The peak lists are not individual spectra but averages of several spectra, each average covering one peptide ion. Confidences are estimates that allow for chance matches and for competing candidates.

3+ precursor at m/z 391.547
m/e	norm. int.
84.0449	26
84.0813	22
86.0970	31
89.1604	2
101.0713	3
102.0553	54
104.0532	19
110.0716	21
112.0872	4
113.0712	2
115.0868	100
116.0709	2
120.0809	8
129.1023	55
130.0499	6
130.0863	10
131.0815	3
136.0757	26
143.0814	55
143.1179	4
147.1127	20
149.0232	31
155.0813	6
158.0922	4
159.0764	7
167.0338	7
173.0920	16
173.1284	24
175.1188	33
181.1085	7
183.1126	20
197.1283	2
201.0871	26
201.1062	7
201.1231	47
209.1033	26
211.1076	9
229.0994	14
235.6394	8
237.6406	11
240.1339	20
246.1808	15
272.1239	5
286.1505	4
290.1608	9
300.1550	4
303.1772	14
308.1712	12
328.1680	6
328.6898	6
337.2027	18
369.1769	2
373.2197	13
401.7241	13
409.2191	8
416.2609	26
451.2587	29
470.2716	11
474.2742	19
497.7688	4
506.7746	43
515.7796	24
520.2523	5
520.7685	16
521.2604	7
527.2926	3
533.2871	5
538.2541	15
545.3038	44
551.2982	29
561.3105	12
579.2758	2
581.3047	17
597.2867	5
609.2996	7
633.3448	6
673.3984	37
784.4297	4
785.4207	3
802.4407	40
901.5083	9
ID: AAEVEKELQR
Estimated confidence: very strong
Mods: none
Elemental formula: C49H85N15O18
Theoretical neutral mass: 1171.6197 Da
Source protein: 2-isopropylmalate synthase (leuA, P09151)
Protein's organism: Escherichia coli
Peak identities: 115.0868 -> a2+; 143.0814 -> b2+; 102.0553 -> Imm-E; 545.3038 -> y4+; 506.7746 -> y8-H2O++; 802.4407 -> y6+; 673.3984 -> y5+; 175.1188 -> y1+; 86.0970 -> Imm-L/I; 551.2982 -> y9++; 451.2587 -> y7++; 416.2609 -> y3+; 201.0871 -> int(AE); 84.0449 -> Imm-E-H2O; 515.7796 -> y8++; 84.0813 -> Imm-K-NH3; 337.2027 -> y5++; 173.0920 -> int(AE-CO); 303.1772 -> y2+; 401.7241 -> y6++; 901.5083 -> y7+; 328.6898 -> y5-NH3++; 272.1239 -> b3+; 300.1550 -> int(AEV); 784.4297 -> y6-H2O+; 286.1505 -> y2-NH3+; 112.0872 -> Imm-R-NH3; 158.0922 -> y1-NH3+; 101.0713 -> Imm-Q; 527.2926 -> y4-H2O+; 785.4207 -> y6-NH3+

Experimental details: The sample was sourced from Escherichia coli. The fragments were produced by HCD.